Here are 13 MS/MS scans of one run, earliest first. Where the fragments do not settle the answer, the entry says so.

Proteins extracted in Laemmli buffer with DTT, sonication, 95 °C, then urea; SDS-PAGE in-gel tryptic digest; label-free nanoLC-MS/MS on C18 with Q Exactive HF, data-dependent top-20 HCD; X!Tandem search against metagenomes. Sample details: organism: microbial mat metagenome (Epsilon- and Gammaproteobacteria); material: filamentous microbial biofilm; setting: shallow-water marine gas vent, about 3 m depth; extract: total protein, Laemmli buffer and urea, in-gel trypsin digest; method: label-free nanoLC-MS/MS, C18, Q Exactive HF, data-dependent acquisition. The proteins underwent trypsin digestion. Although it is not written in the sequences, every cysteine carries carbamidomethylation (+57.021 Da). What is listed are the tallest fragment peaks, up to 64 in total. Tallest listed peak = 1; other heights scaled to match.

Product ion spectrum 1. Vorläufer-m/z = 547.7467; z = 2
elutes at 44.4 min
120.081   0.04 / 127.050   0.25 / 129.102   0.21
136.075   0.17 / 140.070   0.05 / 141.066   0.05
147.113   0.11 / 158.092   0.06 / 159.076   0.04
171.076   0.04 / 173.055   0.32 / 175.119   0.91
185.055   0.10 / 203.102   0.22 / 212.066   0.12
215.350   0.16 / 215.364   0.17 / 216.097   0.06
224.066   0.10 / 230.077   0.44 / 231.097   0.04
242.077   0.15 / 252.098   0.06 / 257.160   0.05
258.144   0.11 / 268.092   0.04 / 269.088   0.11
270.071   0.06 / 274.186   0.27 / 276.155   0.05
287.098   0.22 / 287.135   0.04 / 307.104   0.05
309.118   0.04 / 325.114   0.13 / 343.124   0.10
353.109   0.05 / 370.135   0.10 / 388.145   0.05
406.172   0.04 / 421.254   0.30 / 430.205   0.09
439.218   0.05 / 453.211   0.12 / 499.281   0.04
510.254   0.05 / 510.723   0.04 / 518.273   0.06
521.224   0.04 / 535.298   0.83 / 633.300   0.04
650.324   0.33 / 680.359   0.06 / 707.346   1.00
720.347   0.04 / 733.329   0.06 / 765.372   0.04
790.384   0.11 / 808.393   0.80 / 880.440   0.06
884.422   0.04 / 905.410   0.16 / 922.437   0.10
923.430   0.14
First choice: GN(+0.98)NTGDNFVR
Est. probability: 95%
Competing matches: none close
What each peak is:
120.081 → F immonium
141.066 → int(TG-H2O)
158.092 → y1-NH3
159.076 → int(TG)
173.055 → b2
175.119 → y1
216.097 → int(NT)
230.077 → int(N(+0.98)N)
257.160 → y2-NH3
269.088 → b3-H2O
270.071 → b3-NH3
274.186 → y2
287.098 → b3
370.135 → b4-H2O
388.145 → b4
421.254 → y3
453.211 → y8-NH3++
510.723 → y9-NH3++
518.273 → y4-NH3
535.298 → y4
633.300 → y5-NH3
650.324 → y5
707.346 → y6
790.384 → y7-H2O
808.393 → y7
905.410 → y8-NH3
922.437 → y8

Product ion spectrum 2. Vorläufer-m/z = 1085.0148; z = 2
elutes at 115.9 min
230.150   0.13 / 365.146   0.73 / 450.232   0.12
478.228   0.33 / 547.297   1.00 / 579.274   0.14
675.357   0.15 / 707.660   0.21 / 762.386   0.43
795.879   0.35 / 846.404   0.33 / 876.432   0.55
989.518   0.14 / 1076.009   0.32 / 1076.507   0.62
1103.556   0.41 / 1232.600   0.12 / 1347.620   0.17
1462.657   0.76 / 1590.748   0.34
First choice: GGLDLTKDDENINSQPFQR and a sodium ion in place of a proton (+21.982 Da), position not fixed by the fragments
Est. probability: 90%
Competing matches: none close
What each peak is:
230.150 → int(TK)
365.146 → b4
450.232 → a5
478.228 → b5
547.297 → y4
579.274 → b6
675.357 → y5
762.386 → y6
795.879 → y13++
846.404 → y14++
876.432 → y7
989.518 → y8
1076.009 → parent-H2O++
1076.507 → parent-NH3++
1103.556 → y9
1232.600 → y10
1347.620 → y11
1462.657 → y12
1590.748 → y13

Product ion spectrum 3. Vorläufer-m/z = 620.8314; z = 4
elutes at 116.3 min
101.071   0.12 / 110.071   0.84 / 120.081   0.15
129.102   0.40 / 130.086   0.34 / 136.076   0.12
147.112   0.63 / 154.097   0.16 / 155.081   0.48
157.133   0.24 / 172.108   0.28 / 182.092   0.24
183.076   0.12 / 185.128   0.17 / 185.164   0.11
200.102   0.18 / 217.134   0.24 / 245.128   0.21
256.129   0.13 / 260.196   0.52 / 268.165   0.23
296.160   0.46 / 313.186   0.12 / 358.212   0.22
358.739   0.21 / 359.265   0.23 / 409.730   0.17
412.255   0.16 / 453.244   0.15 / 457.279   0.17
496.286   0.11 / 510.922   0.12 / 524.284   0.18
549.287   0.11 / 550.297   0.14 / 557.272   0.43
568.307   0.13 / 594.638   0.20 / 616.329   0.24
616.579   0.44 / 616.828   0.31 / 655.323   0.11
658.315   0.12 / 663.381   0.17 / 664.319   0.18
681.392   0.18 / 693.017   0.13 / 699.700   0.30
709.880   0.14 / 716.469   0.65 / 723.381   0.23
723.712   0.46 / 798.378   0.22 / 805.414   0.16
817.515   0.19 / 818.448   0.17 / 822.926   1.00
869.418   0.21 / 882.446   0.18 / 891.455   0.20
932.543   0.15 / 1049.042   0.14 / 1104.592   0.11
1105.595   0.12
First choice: unassigned

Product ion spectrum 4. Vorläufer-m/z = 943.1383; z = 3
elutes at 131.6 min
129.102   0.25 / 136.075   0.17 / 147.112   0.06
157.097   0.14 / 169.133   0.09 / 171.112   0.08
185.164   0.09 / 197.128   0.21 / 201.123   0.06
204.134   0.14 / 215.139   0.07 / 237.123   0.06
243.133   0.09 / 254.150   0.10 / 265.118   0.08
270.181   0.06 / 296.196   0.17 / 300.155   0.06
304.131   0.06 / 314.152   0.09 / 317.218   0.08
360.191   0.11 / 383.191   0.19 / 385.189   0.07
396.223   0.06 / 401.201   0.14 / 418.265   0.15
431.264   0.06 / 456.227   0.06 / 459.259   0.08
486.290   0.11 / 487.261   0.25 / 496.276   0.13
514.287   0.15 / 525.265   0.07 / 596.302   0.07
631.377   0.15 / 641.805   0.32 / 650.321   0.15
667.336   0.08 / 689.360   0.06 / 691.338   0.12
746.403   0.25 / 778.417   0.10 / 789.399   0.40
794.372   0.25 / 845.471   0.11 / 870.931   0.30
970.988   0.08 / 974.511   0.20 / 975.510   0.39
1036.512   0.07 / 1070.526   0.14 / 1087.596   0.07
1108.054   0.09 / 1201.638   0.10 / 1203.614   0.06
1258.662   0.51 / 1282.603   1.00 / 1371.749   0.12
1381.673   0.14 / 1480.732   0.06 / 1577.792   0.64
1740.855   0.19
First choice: GVLN(+0.98)GTAAAMTVYPVVPDYEKYPGTGR
Est. probability: 95%
Competing matches: none close
What each peak is:
129.102 → a2
136.075 → Y immonium
157.097 → b2
169.133 → int(PV-CO)
197.128 → int(PV)
201.123 → int(TV)
270.181 → b3
296.196 → int(PVV)
304.131 → int(AMT)
360.191 → int(VYP)
459.259 → int(VYPV)
487.261 → y5
525.265 → b6-H2O
596.302 → b7-H2O
641.805 → y11++
650.321 → y6
667.336 → b8-H2O
691.338 → y12++
778.417 → y7
789.399 → y14++
870.931 → y15++
970.988 → y17++
1036.512 → y18++
1070.526 → y9
1282.603 → y11
1381.673 → y12
1480.732 → y13
1577.792 → y14
1740.855 → y15

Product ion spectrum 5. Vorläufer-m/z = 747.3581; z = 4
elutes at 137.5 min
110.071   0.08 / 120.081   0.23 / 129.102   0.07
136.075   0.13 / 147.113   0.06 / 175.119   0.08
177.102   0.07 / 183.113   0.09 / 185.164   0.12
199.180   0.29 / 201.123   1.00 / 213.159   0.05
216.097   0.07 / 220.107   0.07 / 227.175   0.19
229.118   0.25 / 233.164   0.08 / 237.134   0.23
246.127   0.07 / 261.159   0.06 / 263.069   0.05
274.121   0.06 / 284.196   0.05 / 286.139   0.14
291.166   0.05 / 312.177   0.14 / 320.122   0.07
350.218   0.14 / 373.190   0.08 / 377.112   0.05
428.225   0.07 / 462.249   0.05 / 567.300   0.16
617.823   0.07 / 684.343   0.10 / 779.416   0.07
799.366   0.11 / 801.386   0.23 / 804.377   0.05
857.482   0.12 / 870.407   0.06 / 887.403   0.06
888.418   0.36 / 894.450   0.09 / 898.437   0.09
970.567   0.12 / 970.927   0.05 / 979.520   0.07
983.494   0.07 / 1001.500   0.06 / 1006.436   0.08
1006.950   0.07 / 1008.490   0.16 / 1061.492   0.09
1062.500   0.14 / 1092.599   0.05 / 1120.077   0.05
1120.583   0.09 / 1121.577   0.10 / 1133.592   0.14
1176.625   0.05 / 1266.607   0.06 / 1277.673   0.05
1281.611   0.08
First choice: DLGFDLLVHSNPEGIDM(+15.99)NISPFEHGSK with an M+2 precursor
Est. probability: 80%
Competing matches: none close
What each peak is:
110.071 → H immonium
120.081 → F immonium
129.102 → y1-H2O
147.113 → y1
201.123 → a2
229.118 → b2
286.139 → b3
291.166 → y3
320.122 → int(GFD)
350.218 → int(LVH)
377.112 → int(DM(+15.99)N)
428.225 → y4
801.386 → y7
870.407 → y8-H2O
887.403 → y16++
888.418 → y8
983.494 → y9-H2O
1001.500 → y9

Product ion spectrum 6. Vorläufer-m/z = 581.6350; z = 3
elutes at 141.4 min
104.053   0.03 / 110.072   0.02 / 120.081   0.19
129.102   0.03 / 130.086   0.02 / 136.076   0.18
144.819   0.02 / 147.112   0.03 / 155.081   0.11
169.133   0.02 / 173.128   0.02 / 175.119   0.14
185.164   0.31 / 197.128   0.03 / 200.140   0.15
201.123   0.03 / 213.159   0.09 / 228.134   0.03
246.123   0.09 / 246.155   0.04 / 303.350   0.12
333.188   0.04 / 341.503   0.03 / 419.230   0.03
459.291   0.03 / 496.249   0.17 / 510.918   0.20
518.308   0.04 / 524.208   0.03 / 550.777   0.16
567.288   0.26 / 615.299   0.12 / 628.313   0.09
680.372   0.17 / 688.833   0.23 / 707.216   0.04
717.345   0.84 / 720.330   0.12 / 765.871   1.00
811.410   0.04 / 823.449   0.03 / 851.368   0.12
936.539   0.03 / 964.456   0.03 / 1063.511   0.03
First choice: LVPGFEAPVMLAYSAR with a sodium ion in place of a proton (+21.982 Da); the site is not settled
Est. probability: 90%
Competing matches: none close
What each peak is:
104.053 → M immonium
120.081 → F immonium
136.076 → Y immonium
155.081 → int(PG)
169.133 → int(VP-CO)
175.119 → y1
185.164 → a2
197.128 → int(VP)
213.159 → b2
246.155 → y2
333.188 → y3
496.249 → y4
510.918 → y14+++
524.208 → int(PGFE(+21.98)A)
567.288 → y5
615.299 → y11++
680.372 → y6
688.833 → y12++
717.345 → y13++
765.871 → y14++
811.410 → y7

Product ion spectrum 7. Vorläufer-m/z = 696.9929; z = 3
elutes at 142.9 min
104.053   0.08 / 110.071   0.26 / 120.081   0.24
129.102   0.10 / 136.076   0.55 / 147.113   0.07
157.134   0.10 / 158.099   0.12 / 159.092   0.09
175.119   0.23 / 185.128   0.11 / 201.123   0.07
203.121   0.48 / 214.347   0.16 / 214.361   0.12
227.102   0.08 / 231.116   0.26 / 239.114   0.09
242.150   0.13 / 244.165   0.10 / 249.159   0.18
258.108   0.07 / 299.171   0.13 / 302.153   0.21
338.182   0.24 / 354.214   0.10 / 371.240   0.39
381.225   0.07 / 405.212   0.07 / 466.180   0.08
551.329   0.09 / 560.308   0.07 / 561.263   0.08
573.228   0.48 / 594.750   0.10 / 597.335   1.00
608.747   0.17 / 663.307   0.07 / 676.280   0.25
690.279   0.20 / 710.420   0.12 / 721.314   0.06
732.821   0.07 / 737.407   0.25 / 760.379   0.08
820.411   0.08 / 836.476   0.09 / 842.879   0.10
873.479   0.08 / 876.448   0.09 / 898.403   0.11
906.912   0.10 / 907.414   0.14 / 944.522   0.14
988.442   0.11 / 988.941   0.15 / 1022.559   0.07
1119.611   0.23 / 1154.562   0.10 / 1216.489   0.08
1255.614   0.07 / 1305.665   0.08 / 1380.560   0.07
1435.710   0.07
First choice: IYELMNAVDEYIPEPVR, carrying a calcium ion in place of two protons (+37.947 Da) at an undetermined site
Est. probability: 40%
Competing matches: none close
What each peak is:
104.053 → M immonium
136.076 → Y immonium
175.119 → y1
249.159 → a2
299.171 → y5++
354.214 → y3-NH3
371.240 → y3
597.335 → y5
710.420 → y6
873.479 → y7
898.403 → y15-NH3++
906.912 → y15++
907.414 → y15++ isotope
988.442 → y16++
988.941 → y16++ isotope
1216.489 → b10

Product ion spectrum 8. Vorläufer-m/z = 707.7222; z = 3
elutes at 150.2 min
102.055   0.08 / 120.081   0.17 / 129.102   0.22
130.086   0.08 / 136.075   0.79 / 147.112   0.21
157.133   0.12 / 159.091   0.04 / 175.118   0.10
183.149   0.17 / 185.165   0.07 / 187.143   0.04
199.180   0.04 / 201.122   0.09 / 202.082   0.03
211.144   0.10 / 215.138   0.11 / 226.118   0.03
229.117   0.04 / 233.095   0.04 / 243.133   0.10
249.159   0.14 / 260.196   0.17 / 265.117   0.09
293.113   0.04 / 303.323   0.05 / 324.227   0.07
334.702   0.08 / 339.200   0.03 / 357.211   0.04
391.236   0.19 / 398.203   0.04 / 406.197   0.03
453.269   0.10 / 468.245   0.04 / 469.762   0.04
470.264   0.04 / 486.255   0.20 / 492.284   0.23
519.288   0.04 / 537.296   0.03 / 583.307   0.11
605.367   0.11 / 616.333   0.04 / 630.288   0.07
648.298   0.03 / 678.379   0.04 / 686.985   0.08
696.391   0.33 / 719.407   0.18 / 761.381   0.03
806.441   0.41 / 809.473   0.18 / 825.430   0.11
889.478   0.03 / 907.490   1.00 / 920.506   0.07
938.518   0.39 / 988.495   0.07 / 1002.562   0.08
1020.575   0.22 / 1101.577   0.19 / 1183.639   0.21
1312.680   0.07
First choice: LDKEPIIEYLNSNVVMLK with an M+3 precursor
Est. probability: 45%
Competing matches: LDKEPIIEYLNSN(+0.98)VVMLK with an M+2 precursor (confidence 30%); LDKEPIIEYLN(+0.98)SNVVMLK with an M+2 precursor (confidence 20%)
What each peak is (first sequence):
102.055 → E immonium
129.102 → y1-H2O
130.086 → y1-NH3
136.075 → Y immonium
147.112 → y1
201.122 → a2
229.117 → b2
260.196 → y2
324.227 → int(PII)
339.200 → b3-H2O
357.211 → b3
391.236 → y3
406.197 → int(IEY)
453.269 → int(EPII)
468.245 → b4-H2O
469.762 → b8++
470.264 → b8++ isotope
486.255 → b4
583.307 → b5
616.333 → int(PIIEY)
678.379 → b6-H2O
696.391 → b6
809.473 → b7
920.506 → b8-H2O
938.518 → b8
1101.577 → b9

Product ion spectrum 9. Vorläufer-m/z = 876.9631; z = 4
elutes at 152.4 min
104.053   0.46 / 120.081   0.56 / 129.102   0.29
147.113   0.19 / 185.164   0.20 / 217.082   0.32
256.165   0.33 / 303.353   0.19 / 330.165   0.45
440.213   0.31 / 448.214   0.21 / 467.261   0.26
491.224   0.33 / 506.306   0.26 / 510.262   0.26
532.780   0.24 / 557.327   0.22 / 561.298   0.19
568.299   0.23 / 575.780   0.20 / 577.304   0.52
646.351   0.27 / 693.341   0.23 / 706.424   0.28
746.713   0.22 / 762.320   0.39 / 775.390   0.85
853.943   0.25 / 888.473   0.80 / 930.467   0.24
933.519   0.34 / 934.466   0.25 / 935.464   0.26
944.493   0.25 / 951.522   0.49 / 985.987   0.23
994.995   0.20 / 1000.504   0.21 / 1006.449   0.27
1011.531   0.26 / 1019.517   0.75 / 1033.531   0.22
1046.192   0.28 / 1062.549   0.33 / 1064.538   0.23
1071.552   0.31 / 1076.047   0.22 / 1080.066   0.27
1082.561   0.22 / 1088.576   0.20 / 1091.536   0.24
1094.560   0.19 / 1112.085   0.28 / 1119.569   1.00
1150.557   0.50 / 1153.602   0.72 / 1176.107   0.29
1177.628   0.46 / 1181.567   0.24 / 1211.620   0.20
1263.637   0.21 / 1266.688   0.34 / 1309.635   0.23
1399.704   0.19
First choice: VGVLHSLSGTMAISETTLKDTMLMLIDEQNKK with an M+1 precursor
Est. probability: 90%
Competing matches: none close
What each peak is:
104.053 → M immonium
129.102 → a2
147.113 → y1
217.082 → int(SE)
256.165 → b3
330.165 → int(ISE)
467.261 → b10-H2O++
506.306 → b5
532.780 → b11-H2O++
568.299 → b12-H2O++
577.304 → b12++
646.351 → y5
706.424 → b7
746.713 → y19+++
853.943 → y14++
933.519 → b10-H2O
951.522 → b10
1011.531 → y17++
1062.549 → b21-H2O++
1071.552 → b21++
1076.047 → y18++
1082.561 → b11
1119.569 → y19++
1153.602 → b12
1176.107 → y20++
1211.620 → y21++
1266.688 → b13
1399.704 → y25++

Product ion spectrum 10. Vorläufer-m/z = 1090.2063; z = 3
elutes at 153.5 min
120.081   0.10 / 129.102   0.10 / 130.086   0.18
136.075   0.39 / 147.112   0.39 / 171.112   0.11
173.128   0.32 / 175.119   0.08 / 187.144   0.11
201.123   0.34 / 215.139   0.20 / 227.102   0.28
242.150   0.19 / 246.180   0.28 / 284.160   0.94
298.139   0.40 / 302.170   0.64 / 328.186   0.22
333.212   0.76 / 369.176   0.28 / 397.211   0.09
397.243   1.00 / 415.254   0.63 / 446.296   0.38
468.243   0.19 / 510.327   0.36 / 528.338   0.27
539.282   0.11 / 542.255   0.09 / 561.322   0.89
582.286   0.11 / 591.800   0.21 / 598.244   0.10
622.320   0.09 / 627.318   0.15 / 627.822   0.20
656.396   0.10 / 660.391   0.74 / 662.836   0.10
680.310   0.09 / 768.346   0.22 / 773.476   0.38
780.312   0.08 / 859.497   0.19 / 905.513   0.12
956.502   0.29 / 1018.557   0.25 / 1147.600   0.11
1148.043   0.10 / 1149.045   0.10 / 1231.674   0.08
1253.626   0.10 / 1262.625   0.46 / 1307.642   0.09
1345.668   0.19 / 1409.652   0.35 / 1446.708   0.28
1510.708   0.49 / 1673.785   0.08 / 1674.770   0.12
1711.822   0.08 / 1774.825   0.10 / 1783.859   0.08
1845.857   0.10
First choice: SLTILQDANPEAAVATFTM(+15.99)DEN(+0.98)TVIDLMVK with an M+1 precursor
Est. probability: 85%
Competing matches: none close
What each peak is:
120.081 → F immonium
129.102 → y1-H2O
130.086 → y1-NH3
147.112 → y1
173.128 → a2
201.123 → b2
242.150 → int(AAV)
246.180 → y2
284.160 → b3-H2O
298.139 → int(PEA)
302.170 → b3
328.186 → int(VID)
369.176 → int(PEAA)
397.243 → b4-H2O
415.254 → b4
468.243 → int(PEAAV)
510.327 → b5-H2O
528.338 → b5
539.282 → int(PEAAVA)
656.396 → b6
956.502 → b9
1148.043 → y21-NH3++
1253.626 → b12
1307.642 → b13-NH3

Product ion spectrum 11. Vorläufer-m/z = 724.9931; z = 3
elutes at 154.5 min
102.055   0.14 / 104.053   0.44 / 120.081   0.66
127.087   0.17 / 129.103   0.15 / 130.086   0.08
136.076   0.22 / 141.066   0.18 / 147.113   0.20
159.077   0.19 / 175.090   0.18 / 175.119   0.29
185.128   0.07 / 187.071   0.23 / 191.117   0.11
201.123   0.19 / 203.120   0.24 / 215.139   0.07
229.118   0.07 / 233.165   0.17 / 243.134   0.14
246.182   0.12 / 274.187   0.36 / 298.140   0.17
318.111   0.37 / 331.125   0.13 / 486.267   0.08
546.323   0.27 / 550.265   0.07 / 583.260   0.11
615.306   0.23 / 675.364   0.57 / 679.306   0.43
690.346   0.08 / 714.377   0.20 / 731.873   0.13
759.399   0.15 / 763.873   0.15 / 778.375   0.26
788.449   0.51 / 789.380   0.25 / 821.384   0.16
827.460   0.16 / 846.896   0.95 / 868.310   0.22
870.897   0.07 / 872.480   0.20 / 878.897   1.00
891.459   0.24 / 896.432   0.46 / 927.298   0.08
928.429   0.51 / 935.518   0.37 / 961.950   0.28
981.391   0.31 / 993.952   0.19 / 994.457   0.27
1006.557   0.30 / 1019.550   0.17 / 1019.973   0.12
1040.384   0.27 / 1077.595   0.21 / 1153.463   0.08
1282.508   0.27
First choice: ADMVDDEELLELVEM(+15.99)EVR with a sodium ion in place of a proton (+21.982 Da) (unlocalised)
Est. probability: 90%
Competing matches: none close
What each peak is:
102.055 → E immonium
104.053 → M immonium
159.077 → a2
175.119 → y1
187.071 → b2
274.187 → y2
318.111 → b3
486.267 → y4-CH4SO
550.265 → y4
615.306 → y5-CH4SO
679.306 → y5
714.377 → y6-CH4SO
731.873 → y12-CH4SO++
763.873 → y12++
778.375 → y6
789.380 → y13-CH4SO++
821.384 → y13++
827.460 → y7-CH4SO
846.896 → y14-CH4SO++
878.897 → y14++
891.459 → y7
896.432 → y15-CH4SO++
927.298 → b8
928.429 → y15++
961.950 → y16-CH4SO++
993.952 → y16++
994.457 → y16++ isotope
1040.384 → b9
1153.463 → b10
1282.508 → b11

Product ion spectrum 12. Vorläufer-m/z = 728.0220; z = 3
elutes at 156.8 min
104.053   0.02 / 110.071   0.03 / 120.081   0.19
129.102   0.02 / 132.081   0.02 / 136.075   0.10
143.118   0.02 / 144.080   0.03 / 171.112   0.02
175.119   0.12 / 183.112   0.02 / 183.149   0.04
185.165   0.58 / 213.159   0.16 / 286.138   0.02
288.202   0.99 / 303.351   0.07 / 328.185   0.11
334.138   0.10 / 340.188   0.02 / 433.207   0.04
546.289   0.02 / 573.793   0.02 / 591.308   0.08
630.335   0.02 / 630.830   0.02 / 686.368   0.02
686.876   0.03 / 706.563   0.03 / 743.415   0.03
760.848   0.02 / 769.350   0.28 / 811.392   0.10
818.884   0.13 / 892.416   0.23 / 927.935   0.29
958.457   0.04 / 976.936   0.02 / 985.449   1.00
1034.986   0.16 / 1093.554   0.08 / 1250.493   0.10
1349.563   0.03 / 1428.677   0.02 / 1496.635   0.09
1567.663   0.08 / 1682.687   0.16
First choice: IVDAFVPLSEMFGYSTDLR and a sodium ion in place of a proton (+21.982 Da), position not fixed by the fragments
Est. probability: 90%
Competing matches: none close
What each peak is:
104.053 → M immonium
120.081 → F immonium
136.075 → Y immonium
175.119 → y1
185.165 → a2
213.159 → b2
286.138 → int(VDA)
288.202 → y2
328.185 → b3
334.138 → int(DAF)
433.207 → int(VDAF)
546.289 → b5
591.308 → y5
769.350 → y13++
811.392 → y7
818.884 → y14++
892.416 → y15++
927.935 → y16++
958.457 → y8
976.936 → y17-NH3++
985.449 → y17++
1034.986 → y18++
1093.554 → b10
1428.677 → b13

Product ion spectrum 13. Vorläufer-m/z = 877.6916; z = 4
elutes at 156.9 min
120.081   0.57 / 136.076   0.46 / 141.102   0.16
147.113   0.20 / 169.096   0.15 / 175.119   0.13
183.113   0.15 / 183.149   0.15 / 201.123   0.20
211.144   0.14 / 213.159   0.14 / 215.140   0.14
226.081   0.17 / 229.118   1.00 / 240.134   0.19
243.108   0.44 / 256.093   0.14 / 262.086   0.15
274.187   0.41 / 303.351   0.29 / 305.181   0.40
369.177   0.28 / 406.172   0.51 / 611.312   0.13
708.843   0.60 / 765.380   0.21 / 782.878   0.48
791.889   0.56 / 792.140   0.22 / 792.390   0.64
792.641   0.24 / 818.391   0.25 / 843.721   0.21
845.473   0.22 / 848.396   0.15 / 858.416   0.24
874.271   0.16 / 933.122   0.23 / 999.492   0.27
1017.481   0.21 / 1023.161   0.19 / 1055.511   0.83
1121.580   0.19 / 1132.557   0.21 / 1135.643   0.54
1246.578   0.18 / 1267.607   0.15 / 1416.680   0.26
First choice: IDLPAAEPERVLEEVEDAIGIDCTEHSLVSAK with an M+2 precursor
Est. probability: 70%
Competing matches: IDLPAAEPERVLEEVEDAIGLDCTEHSLVSAK with an M+2 precursor (confidence 20%)
What each peak is (first sequence):
141.102 → int(PA-CO)
147.113 → y1
169.096 → int(PA)
183.149 → int(LP-CO)
201.123 → a2
211.144 → int(LP)
213.159 → int(VL)
229.118 → b2
240.134 → int(PAA)
262.086 → int(CT)
305.181 → y3
369.177 → int(PAAE)
708.843 → y13++
765.380 → y14++
791.889 → y15-H2O++
792.390 → y15-NH3++
858.416 → y16++
999.492 → y27+++
1023.161 → y28+++
1055.511 → y29+++
1121.580 → b21-H2O++
1246.578 → y11
1416.680 → y13